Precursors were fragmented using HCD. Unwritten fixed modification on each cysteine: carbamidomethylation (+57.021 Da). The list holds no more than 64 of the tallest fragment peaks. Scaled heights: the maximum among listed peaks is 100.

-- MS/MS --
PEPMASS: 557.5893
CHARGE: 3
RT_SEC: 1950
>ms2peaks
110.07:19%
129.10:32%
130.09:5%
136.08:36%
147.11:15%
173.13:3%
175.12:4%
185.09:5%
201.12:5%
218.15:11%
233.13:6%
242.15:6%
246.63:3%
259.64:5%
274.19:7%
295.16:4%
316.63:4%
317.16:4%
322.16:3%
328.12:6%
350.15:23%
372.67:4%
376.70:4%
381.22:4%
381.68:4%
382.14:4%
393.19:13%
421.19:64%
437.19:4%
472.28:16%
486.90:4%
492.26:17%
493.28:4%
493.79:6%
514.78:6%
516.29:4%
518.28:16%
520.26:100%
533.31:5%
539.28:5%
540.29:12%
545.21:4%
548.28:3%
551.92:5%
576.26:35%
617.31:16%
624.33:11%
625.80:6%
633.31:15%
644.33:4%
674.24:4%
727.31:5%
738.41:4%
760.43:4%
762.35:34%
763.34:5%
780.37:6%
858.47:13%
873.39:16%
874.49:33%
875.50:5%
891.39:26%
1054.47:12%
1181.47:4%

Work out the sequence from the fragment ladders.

The precursor sits at m/z 557.5893 with charge 3+, so the neutral mass is 1669.746 Da.

y fragments, read from the C-terminus, starting with one water and one proton (19.018):
y1 147.11: +128.09 = K
y2 218.15: +71.04 = A
y3 381.22: +163.07 = Y
y4 518.28: +137.06 = H
y5 633.31: +115.03 = D
y6 762.35: +129.04 = E
y7 891.39: +129.04 = E
y8 1054.47: +163.08 = Y
MH+ minus the last y ion: 616.28 = a stretch of undetermined residues

The b series is read from the N-terminus and starts from a proton (1.007):
b? 350.15: +349.14 = a gap consistent with W + Y
b? 421.19: +71.04 = A
b? 520.26: +99.07 = V
b? 617.31: +97.05 = P
b? 780.37: +163.06 = Y

Reading, N- to C-terminus: (349.14 Da)AVPYEEDHYAK (unresolved stretches are given as masses).

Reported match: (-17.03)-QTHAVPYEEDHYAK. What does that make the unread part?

The gap of 349.14 is (-17.03)-QTH, calculated 349.139.
The whole peptide comes to 1669.737 Da, against 1669.746 measured.

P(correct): 99%
Peaks accounted for:
- imm H, 110.07
- y1-H2O, 129.10
- y1-NH3, 130.09
- imm Y, 136.08
- y1, 147.11
- a2, 185.09
- y2-NH3, 201.12
- y2, 218.15
- y4²⁺, 259.64
- y5²⁺, 317.16
- a3, 322.16
- b3, 350.15
- y6-H2O²⁺, 372.67
- y3, 381.22
- y6²⁺, 381.68
- EDH internal, 382.14
- a4, 393.19
- b4, 421.19
- y7-H2O²⁺, 437.19
- y12³⁺, 486.90
- a5, 492.26
- y4, 518.28
- b5, 520.26
- parent-NH3³⁺, 551.92
- y9²⁺, 576.26
- b6, 617.31
- y10²⁺, 625.80
- y5, 633.31
- b12²⁺, 727.31
- y6, 762.35
- b7-NH3, 763.34
- b7, 780.37
- y7-H2O, 873.39
- y7, 891.39
- y8, 1054.47